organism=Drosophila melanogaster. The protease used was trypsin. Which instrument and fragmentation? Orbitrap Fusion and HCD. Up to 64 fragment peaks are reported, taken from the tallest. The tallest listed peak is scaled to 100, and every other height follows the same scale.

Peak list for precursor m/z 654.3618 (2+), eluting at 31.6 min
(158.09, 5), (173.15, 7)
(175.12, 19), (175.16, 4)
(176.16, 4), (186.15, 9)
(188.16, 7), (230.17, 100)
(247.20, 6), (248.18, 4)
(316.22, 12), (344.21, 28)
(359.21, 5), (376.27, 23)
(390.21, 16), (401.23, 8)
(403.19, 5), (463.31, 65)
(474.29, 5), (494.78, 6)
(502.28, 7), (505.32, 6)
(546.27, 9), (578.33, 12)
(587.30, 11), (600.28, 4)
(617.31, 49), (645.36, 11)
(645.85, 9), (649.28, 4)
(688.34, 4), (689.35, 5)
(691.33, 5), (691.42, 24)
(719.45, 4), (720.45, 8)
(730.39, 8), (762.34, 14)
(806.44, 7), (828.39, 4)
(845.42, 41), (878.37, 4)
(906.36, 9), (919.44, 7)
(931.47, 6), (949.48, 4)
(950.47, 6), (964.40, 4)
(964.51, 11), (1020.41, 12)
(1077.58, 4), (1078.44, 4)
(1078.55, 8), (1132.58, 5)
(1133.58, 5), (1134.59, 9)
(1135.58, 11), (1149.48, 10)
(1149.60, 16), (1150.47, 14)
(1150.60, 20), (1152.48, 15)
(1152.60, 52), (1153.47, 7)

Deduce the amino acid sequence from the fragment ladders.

In neutral form, the 2+ precursor at m/z 654.3618 has a mass of 1306.709 Da.

y-ion ladder, read starting at the C-terminus, from H2O plus a proton (19.018):
y1 376.27: +357.25 = K(+229.16)
y2 463.31: +87.04 = S
y3 578.33: +115.02 = D
y4 691.42: +113.09 = L/I
y5 806.44: +115.02 = D
y7 964.51: +158.07 = a gap consistent with A + S, or G + T
The gap from the last y ion to the whole peptide (MH+) is 343.21, which corresponds to N with the terminal +229.16

Starting from a proton (1.007), the b series reads from the N-terminus:
b1 344.21: +343.20 = N with the terminal +229.16
b2 401.23: +57.02 = G
b3 502.28: +101.05 = T
b4 617.31: +115.03 = D
b5 730.39: +113.08 = L/I
b6 845.42: +115.03 = D
(MH+ - H2O) less the final b ion: 444.29 = a gap consistent with K(+229.16) + S

The peptide in the match is (+229.16)-NGTDLDSK(+229.16), at 1306.713 Da by calculation. The ladders do not distinguish L from I.

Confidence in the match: confident, 99%
Annotation:
- y(1) +K(+229.16), 376.27
- y(2) +S, 463.31
- y(3) +D, 578.33
- y(4) +L, 691.42
- y(5) +D, 806.44
- y(7) +GT, 964.51
- b(1) +(+229.16)-N, 344.21
- b(2) +G, 401.23
- b(3) +T, 502.28
- b(4) +D, 617.31
- b(5) +L, 730.39
- b(6) +D, 845.42
- b(4)-NH3, 600.28
- b(6)-NH3, 828.39
- a(1), 316.22
- a(3), 474.29
- prec-H2O 2+, 645.36
- prec-NH3 2+, 645.85
- whole tag, 230.17